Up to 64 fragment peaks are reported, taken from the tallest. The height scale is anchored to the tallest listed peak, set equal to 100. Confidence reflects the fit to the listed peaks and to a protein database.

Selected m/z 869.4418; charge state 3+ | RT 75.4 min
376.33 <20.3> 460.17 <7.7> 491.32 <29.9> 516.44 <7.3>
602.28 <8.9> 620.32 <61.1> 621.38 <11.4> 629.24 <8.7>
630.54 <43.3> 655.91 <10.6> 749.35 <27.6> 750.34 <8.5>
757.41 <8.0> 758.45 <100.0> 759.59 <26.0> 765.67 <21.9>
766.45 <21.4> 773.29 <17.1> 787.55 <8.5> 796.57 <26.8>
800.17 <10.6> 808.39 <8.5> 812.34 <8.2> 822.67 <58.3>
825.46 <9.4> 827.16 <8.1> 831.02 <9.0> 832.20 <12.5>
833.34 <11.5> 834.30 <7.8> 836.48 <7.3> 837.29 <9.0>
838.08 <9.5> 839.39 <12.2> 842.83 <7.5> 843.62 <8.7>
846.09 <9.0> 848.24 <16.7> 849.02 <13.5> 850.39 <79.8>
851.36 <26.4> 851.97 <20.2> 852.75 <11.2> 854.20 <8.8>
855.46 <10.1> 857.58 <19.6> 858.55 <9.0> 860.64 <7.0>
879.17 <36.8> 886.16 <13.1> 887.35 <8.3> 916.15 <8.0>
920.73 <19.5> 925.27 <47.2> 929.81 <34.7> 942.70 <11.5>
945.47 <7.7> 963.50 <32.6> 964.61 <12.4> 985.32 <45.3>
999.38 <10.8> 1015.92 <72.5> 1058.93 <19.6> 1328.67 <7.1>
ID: (+229.16)-MVK(+42.01)QPC(+57.02)PSESDIITEEDK(+229.16) (near certain)
Modified residues: a TMT 6/10/11-plex tag on the N-terminus, acetylation on K3, carbamidomethylation on C6 and a TMT 6/10/11-plex tag on K18
Theoretical neutral mass: 2605.3021 Da
Mass error: +0.6 ppm
Intensity explained: 58%
Bond coverage: 12 of 17
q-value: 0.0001
Residues whose order the peaks leave open: M1-V2, P7-E9, S10-I12
Assignments: 376.33 (y1) | 491.32 (y2) | 620.32 (y3) | 749.35 (y4) | 850.39 (y5) | 963.50 (y6) | 796.57 (y12^2) | 925.27 (y14^2) | 460.17 (b2) | 630.54 (b3) | 758.45 (b4) | 855.46 (b5) | 1328.67 (b9) | 822.67 (b12^2) | 879.17 (b13^2) | 929.81 (b14^2) | 945.47 (y6-H2O) | 787.55 (y12-H2O^2) | 916.15 (y14-H2O^2) | 655.91 (b9-H2O^2) | 621.38 (y3 isotope) | 750.34 (y4 isotope) | 759.59 (b4 isotope) | 851.36 (y5 isotope) | 964.61 (y6 isotope)

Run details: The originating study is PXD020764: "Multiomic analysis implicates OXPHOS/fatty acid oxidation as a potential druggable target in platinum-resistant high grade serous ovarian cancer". organism=Homo sapiens. Conditions of this sample: material: cells; health: high grade serous ovarian cancer; extract: acetyl-lysine peptide enrichment (acetylome); multiplexed conditions: cell line pairs (platinum-sensitive and resistant), carboplatin 8 h, 24 h or vehicle, plus bridge channel. The protease here was trypsin. Instrument: Orbitrap Fusion, CID. Fragment m/z values are accurate only to about 0.5.